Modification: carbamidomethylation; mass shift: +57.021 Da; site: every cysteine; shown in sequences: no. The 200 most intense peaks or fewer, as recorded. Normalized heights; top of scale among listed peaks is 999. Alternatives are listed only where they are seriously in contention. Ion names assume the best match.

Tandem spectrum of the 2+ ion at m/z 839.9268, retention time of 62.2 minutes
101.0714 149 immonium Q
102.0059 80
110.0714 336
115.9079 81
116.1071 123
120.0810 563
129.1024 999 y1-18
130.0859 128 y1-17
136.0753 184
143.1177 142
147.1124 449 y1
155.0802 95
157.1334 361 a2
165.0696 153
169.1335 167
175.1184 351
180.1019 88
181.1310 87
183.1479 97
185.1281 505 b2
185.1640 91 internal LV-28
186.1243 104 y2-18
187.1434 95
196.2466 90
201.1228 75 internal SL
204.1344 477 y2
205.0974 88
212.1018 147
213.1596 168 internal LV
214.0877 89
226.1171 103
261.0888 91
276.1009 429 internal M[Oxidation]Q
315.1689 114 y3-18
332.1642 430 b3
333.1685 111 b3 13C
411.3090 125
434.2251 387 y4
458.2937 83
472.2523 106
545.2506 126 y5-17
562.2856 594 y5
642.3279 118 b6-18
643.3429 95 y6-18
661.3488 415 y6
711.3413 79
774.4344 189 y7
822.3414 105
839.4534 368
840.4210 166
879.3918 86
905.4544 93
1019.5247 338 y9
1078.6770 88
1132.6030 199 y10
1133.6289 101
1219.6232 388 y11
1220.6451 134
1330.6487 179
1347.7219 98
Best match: ALM[Oxidation]QSLNMLVQTEGK
Confidence in the match: 0.99
Modified residues: oxidation on M3
Calculated monoisotopic mass: 1677.8430 Da
Precursor mass error: -2.3 ppm
Intensity explained: 60%
Protein match: Probable bifunctional dTTP/UTP pyrophosphatase/methyltransferase protein (ASMTL, O95671)
Protein positions: 569-583
Observed mass: 1677.839 Da
Order not fixed by the main ion series: A1-L2, N7-M8, T12-E13

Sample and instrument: The material is from Homo sapiens. Conditions of this sample: material: liver tissue; method: LC-MS/MS, Q Exactive HF. Cleaved with trypsin. The spectra were recorded with HCD fragmentation.